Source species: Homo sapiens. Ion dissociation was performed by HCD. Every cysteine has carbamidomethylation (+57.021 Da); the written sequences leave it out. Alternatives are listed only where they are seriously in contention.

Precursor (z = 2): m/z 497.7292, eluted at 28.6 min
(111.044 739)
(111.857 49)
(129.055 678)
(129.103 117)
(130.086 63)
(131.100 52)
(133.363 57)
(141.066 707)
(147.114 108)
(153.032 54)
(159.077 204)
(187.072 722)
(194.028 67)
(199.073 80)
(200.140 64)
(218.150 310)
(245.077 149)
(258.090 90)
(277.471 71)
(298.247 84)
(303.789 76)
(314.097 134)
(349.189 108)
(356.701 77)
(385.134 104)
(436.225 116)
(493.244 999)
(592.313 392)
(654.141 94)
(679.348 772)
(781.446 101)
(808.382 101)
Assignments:
* 147.114 = y1 +K
* 218.150 = y2 +A
* 349.189 = y3 +M
* 436.225 = y4 +S
* 493.244 = y5 +G
* 592.313 = y6 +V
* 679.348 = y7 +S
* 808.382 = y8 +E
* 187.072 = b2 +AD
* 129.103 = y1-H2O
* 130.086 = y1-NH3
* 200.140 = y2-H2O
* 385.134 = b4-H2O
* 159.077 = a2
* 245.077 = internal DE
What it could be:
1) ADESVGSMAK [confident]
Molecular formula: C39H67N11O17S
Theoretical neutral mass: 993.4437 Da
Precursor error: +0.1 ppm
Share of listed intensity explained: 57%
Source protein: Fructose-bisphosphate aldolase C (ALDOC, P09972)
Location: 33-42
Order not shown by the fragments: A1-D2